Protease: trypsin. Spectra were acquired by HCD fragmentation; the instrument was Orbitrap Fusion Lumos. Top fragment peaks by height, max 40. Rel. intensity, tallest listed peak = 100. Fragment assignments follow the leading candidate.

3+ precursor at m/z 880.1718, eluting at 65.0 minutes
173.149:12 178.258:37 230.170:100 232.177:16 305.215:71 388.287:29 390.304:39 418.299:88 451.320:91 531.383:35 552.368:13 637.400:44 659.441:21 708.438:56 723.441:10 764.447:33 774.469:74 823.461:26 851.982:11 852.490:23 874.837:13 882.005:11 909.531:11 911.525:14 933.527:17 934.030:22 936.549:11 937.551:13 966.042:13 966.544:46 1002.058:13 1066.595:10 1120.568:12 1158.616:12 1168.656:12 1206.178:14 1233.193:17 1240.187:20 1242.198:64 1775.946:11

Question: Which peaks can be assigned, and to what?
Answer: 451.320 is y1, 637.400 is y2, 708.438 is y3, 823.461 is y4, 936.549 is y5, 418.299 is b1, 531.383 is b2, 659.441 is b3, 774.469 is b4, 911.525 is b5, 851.982 is b9++, 966.042 is b11++, 390.304 is a1, 305.215 is intact tag, 852.490 is b9++ M+1, 937.551 is y5 M+1

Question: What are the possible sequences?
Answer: [TMTpro]-LLQDHTK[TMTpro]EELDAWK[TMTpro]
Probability: 99%